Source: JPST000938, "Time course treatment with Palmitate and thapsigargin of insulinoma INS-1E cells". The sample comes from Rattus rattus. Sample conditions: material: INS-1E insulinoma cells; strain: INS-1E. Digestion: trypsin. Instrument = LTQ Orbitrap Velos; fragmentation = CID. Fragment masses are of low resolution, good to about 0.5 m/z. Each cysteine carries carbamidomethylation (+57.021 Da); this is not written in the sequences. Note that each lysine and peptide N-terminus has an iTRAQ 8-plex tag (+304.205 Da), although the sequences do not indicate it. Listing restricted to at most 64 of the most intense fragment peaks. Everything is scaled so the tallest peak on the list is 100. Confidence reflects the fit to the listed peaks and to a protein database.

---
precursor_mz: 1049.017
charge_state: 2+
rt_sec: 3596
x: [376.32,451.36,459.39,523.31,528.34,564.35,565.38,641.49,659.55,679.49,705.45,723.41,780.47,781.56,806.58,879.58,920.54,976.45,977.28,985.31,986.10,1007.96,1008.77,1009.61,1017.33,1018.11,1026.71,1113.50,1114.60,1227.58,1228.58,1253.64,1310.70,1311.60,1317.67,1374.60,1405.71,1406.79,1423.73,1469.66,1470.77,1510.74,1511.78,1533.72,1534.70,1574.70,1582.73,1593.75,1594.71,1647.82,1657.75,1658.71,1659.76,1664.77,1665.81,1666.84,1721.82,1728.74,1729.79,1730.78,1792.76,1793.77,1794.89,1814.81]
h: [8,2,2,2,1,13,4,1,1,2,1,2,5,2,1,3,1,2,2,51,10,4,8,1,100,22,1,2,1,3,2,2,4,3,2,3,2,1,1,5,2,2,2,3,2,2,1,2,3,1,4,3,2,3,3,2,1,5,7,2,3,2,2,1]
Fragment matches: 564.35 = y4 | 780.47 = y6 | 879.58 = y7 | 1113.50 = y9 | 1227.58 = y10 | 1374.60 = y11 | 1574.70 = y13 | 376.32 = b1 | 523.31 = b2 | 723.41 = b4 | 1317.67 = b9 | 1533.72 = b11 | 1469.66 = y12-H2O | 705.45 = b4-H2O | 565.38 = y4 iso1 | 781.56 = y6 iso1 | 1114.60 = y9 iso1 | 1228.58 = y10 iso1 | 1534.70 = b11 iso1
Candidate: AM[+15.9949]SIM[+15.9949]NSFVTDIFER, 0.99
Formula: C84[13C]7H145N22[15N]O29S2 | Intensity explained: 18% | Bond coverage: 8 of 14 | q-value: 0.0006 | Protein match: Histone H2B type 1-A (H2bc1, Q00729) | Observed mass: 2096.019 Da